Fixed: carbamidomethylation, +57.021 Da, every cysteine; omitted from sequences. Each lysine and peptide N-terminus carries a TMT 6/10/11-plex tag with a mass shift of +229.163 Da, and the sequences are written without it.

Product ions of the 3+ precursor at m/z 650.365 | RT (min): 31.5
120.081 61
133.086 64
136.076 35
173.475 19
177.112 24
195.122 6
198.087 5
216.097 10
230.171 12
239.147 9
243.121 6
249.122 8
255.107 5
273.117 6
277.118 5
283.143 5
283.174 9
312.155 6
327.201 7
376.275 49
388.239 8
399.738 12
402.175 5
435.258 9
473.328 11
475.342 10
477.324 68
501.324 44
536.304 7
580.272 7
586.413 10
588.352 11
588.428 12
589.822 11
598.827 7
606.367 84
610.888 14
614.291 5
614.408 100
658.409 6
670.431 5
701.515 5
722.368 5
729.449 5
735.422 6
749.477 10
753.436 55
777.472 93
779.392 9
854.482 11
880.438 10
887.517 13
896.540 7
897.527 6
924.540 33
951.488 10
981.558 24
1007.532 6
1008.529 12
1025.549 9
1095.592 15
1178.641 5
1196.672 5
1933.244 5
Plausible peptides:
1. GTIIYFGNTFETK - confident, 99%
Intensity explained: 69%
Bonds covered: 11 of 12
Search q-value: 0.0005
Protein match: Uncharacterized protein (CHLRE_10g463370v5, A0A2K3DC16)
Species: Chlamydomonas reinhardtii
Order not shown by the fragments: G1-T2
Annotation: 376.275 y1, 477.324 y2, 606.367 y3, 753.436 y4, 854.482 y5, 1025.549 y7, 388.239 b2, 501.324 b3, 614.408 b4, 777.472 b5, 924.540 b6, 981.558 b7, 588.352 y3-H2O, 735.422 y4-H2O, 1007.532 y7-H2O, 1008.529 y7-NH3, 1178.641 b9-H2O, 473.328 a3, 586.413 a4, 749.477 a5, 896.540 a6, 198.087 int(NT-H2O), 216.097 int(NT), 249.122 int(TF), 277.118 int(FE), 120.081 F immonium, 136.076 Y immonium, 230.171 whole tag

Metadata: Sample organism: Chlamydomonas reinhardtii. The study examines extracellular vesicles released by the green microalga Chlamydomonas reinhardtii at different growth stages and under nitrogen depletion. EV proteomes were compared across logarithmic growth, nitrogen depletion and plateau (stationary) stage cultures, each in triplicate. Recorded for this sample: material: extracellular vesicles from culture medium. The proteins were cleaved with trypsin. Measured on Orbitrap Fusion (HCD).